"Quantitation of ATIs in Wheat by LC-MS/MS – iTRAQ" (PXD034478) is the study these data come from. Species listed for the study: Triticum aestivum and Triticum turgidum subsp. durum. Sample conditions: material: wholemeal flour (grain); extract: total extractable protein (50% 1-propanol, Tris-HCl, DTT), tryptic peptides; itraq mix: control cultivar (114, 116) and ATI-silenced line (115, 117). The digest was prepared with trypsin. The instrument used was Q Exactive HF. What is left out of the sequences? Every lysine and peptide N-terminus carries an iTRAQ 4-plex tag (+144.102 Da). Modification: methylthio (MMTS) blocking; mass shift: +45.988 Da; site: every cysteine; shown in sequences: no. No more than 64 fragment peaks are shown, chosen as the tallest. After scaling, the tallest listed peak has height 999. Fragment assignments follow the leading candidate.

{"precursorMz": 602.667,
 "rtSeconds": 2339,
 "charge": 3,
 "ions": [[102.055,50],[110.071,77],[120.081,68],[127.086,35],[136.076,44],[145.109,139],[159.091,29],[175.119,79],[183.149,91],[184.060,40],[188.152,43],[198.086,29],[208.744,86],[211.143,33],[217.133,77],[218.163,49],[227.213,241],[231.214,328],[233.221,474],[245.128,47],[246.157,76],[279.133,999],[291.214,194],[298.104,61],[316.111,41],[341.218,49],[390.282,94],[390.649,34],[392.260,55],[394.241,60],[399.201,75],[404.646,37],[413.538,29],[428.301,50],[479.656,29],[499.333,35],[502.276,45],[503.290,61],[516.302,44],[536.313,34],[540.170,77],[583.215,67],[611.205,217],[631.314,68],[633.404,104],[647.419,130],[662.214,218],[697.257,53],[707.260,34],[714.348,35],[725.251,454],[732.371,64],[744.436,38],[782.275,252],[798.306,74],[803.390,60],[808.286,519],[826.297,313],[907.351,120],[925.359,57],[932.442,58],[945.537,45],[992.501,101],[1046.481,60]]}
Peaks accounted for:
m/z 291.214: y1 +K
m/z 390.282: y2 +V
m/z 647.419: y5 +GSL
m/z 502.276: b4
m/z 631.314: b5 +E
m/z 932.442: b8 +TAE
m/z 1046.481: b9 +N
m/z 714.348: b6-H2O
m/z 102.055: imm(E)
m/z 145.109: cleaved tag
Likeliest peptide: GVSNETAENIGSLVK 90%
Elemental formula: C71[13C]6H132N20[15N]2O27
Backbone bonds with an ion: 7 of 14
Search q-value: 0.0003
Order taken from the database: G1-N4, T6-E8, G11-L13